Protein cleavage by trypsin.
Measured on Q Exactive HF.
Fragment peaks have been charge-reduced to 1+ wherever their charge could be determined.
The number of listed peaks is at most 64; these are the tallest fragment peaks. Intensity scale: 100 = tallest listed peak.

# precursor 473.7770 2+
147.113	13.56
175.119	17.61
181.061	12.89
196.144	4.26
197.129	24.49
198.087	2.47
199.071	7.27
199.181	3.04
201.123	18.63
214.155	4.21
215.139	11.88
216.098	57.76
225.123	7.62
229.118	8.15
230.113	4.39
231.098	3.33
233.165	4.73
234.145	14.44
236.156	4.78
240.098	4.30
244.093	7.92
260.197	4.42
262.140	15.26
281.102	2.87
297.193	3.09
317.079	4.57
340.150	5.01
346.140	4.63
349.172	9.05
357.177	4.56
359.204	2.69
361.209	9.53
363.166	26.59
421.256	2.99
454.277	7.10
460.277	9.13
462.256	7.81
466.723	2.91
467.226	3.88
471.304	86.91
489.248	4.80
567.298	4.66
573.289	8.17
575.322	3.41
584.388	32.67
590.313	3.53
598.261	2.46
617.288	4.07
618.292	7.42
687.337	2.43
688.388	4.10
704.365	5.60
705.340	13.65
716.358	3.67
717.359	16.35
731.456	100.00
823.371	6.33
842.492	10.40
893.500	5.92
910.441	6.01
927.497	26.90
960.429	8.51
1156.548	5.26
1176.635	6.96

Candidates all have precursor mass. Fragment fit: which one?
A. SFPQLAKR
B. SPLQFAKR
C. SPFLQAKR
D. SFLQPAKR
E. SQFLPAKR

Choose E, SQFLPAKR. Counting the matched b and y ions gives 1 for A, 1 for B, 1 for C, 3 for D and 7 for E.

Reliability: 0.95
Fragment ions:
- y1, 175.119
- b2-H2O, 198.087
- b2-NH3, 199.071
- b2, 216.098
- y4++, 236.156
- int(PAK), 297.193
- b3-NH3, 346.140
- b3, 363.166
- y4-NH3, 454.277
- y4, 471.304
- y5, 584.388
- y6, 731.456
- y7-NH3, 842.492